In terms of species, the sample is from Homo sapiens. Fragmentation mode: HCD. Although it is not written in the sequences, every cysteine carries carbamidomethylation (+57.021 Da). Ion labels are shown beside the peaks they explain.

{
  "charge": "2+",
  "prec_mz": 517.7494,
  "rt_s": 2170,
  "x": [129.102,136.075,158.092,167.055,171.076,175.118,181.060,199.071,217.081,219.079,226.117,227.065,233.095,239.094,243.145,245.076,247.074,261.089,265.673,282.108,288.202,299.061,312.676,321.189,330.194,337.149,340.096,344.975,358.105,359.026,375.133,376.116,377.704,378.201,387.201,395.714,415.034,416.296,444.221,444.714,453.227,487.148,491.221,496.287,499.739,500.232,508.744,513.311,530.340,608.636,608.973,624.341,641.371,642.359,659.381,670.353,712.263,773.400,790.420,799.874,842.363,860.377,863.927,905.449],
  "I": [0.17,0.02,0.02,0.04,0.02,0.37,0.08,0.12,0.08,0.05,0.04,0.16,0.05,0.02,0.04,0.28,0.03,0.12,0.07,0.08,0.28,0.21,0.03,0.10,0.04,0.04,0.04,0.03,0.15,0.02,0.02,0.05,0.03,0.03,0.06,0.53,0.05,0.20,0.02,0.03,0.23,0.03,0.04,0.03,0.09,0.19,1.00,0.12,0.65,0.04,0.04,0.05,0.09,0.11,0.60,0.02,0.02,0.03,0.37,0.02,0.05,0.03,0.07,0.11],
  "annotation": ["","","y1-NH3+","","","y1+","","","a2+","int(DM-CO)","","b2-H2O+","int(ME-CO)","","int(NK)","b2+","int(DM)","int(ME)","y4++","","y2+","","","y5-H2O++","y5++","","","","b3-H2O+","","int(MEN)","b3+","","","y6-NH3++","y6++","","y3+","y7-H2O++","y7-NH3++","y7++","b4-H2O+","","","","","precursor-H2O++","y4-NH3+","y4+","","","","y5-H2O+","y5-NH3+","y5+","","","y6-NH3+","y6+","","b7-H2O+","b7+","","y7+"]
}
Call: EDMENKIR - almost certain, 99%
PTMs: none | Calculated mass: 1033.4862 Da | Matched intensity: 79% | Cleavages seen: 7 of 7 | Protein's organism: Homo sapiens | Precursor neutral mass: 1033.484 Da | Order taken from the database: none